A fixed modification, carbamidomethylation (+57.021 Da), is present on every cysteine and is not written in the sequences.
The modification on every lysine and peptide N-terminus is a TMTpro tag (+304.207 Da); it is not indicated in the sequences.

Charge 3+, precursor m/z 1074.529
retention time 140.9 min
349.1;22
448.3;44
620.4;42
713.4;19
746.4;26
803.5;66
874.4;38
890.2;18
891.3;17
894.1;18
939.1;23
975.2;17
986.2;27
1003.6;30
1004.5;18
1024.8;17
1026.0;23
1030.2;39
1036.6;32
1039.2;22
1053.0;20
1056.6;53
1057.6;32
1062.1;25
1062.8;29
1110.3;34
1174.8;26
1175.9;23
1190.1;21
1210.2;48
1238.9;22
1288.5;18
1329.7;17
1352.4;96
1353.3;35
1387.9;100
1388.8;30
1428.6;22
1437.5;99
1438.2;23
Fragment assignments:
| m/z | ion |
|---|---|
| 349.1 | y3 |
| 448.3 | y4 |
| 620.4 | b3 |
| 746.4 | y7 |
| 803.5 | y8 |
| 874.4 | y9 |
| 890.2 | b15-H3PO4²⁺ |
| 939.1 | b15²⁺ |
| 1003.6 | y10 |
| 1004.5 | y10+i |
| 1026.0 | b18-H3PO4²⁺ |
| 1030.2 | b17-H2O²⁺ |
| 1039.2 | b17²⁺ |
| 1056.6 | y11-H2O |
| 1057.6 | y11-H2O+i |
| 1110.3 | b19²⁺ |
| 1174.8 | b20²⁺ |
| 1210.2 | b21²⁺ |
| 1238.9 | b22²⁺ |
| 1288.5 | b9 |
| 1352.4 | b24²⁺ |
| 1387.9 | b25²⁺ |
| 1437.5 | b26²⁺ |
Top candidate: LDSPPPS(ph)PITEASEAAEAAEAGNLAVSSR (0.65); or LDS(ph)PPPSPITEASEAAEAAEAGNLAVSSR (0.10); or LDSPPPSPITEAS(ph)EAAEAAEAGNLAVSSR (0.05)
The site of the modification is ambiguous.
Neutral mass: 3220.565 Da

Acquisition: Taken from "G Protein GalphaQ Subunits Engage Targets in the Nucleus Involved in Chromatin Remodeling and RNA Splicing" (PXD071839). The sample is from Homo sapiens. Experimental condition: strain: HEK293A; material: cells; extract: streptavidin pulldown of biotinylated proteins; multiplexed conditions: Galphaq(Q209L)-TurboID, Galphaq(wild type)-TurboID, TurboID-CaaX control. Peptides were generated by digestion with trypsin. Mass spectrometer: Orbitrap Fusion. Fragmentation method: CID. MS2 resolution: low (0.5 m/z tolerance).